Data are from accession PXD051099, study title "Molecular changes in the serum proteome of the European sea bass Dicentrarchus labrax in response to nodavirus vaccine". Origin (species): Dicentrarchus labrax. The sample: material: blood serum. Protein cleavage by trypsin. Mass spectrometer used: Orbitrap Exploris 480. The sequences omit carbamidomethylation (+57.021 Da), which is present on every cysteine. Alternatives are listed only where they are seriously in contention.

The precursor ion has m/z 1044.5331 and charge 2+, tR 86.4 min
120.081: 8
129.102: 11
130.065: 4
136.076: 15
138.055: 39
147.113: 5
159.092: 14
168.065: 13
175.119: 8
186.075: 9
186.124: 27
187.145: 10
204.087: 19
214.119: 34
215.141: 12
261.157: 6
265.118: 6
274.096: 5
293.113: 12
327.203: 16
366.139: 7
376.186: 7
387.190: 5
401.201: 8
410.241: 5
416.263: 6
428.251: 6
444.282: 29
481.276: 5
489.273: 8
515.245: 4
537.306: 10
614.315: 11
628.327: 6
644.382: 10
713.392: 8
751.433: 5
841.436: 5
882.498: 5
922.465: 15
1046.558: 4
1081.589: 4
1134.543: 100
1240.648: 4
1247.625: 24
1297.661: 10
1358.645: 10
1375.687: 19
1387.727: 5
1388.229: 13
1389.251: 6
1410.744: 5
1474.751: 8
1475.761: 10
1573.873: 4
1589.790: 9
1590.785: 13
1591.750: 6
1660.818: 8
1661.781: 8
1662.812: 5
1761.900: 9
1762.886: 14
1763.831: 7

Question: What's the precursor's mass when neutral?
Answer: 2087.052 Da = 2 × (m/z − 1.00728).

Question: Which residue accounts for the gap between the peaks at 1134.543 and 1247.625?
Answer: The two peaks differ by 113.082; this matches leucine or isoleucine (L/I), residue mass 113.084.

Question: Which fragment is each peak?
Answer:
* 175.12 = y1
* 416.26 = y4
* 922.47 = y8
* 1134.54 = y10
* 1247.63 = y11
* 1375.69 = y12
* 1474.75 = y13
* 1589.79 = y14
* 1660.82 = y15
* 214.12 = b2
* 327.20 = b3
* 428.25 = b4
* 614.32 = b6
* 841.44 = b8
* 410.24 = b4-H2O
* 481.28 = b5-H2O
* 186.12 = a2
* 187.15 = internal IT-CO
* 215.14 = internal IT
* 387.19 = internal TADV
* 401.20 = internal ITAD
* 136.08 = imm. Y
* 1475.76 = y13 iso1
* 1590.79 = y14 iso1

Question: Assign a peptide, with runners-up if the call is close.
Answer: NVITADVQIPDYDVEAGLR
P(correct): 0.99

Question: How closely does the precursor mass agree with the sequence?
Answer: The theoretical m/z is 1044.5340, which gives an error of -0.9 ppm.

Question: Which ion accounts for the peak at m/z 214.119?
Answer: That peak, m/z 214.119, is b2: the first 2 residues (NV), charge 1+.

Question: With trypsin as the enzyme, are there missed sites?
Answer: There are none.